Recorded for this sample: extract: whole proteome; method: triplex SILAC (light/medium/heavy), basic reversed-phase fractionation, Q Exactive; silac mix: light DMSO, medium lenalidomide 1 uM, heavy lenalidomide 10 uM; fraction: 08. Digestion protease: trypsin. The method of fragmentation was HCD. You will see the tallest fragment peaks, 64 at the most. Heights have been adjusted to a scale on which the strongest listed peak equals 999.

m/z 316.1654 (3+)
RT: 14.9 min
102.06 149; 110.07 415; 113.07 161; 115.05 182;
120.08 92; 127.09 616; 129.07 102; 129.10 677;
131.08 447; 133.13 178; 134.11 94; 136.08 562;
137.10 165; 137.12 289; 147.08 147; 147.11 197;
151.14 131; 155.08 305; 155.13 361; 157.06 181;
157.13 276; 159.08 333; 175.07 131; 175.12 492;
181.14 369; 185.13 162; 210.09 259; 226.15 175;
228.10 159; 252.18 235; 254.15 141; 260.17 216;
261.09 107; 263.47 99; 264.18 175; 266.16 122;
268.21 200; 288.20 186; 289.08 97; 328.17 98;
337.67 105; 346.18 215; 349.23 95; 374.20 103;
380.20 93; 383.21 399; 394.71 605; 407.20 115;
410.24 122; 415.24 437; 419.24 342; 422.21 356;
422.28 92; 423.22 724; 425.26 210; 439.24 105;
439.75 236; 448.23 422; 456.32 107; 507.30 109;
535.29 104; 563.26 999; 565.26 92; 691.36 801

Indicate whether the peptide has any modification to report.
Yes, record carbamidomethylation on C6.

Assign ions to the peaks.
  131.08 a2
  159.08 b2
  175.12 y1
  263.47 y6³⁺
  288.20 y2
  337.67 y5-NH3²⁺
  346.18 y5²⁺
  394.71 y6²⁺
  423.22 y7²⁺
  448.23 y3
  563.26 y4
  691.36 y5

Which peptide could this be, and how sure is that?
TGPKDC(cam)LR
Chance of being right: 99%